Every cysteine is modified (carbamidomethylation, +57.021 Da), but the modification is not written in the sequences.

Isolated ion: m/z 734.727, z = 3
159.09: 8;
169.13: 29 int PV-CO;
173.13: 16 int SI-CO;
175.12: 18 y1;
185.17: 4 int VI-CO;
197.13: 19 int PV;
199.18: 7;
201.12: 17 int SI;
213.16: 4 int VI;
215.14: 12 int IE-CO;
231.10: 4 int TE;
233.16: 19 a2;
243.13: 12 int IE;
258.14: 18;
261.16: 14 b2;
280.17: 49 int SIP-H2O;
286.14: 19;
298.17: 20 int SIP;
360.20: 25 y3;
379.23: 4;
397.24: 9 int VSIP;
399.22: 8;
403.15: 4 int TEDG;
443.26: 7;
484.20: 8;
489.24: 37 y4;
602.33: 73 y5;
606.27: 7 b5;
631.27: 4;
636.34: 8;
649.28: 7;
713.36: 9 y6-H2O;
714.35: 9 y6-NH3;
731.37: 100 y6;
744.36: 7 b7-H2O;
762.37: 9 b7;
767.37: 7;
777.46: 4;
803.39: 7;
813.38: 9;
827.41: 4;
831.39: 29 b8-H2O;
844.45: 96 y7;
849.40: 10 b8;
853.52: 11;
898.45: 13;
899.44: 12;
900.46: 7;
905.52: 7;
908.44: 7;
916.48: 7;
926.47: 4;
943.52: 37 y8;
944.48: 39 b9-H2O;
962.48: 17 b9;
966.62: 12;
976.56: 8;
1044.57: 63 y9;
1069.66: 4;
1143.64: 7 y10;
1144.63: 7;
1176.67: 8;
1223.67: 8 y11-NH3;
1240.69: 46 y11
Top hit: IFTEDGVSIPVTVIEIEANR
Posterior probability: 0.99
Alternatives: none
Theoretical neutral mass: 2201.1580 Da; Matched intensity: 79%; Order taken from the database: I1-F2, T3-D5, G6-V7, A18-N19

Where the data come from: The digest was prepared with trypsin. MS2 spectra: HCD, acquired on Q Exactive HF.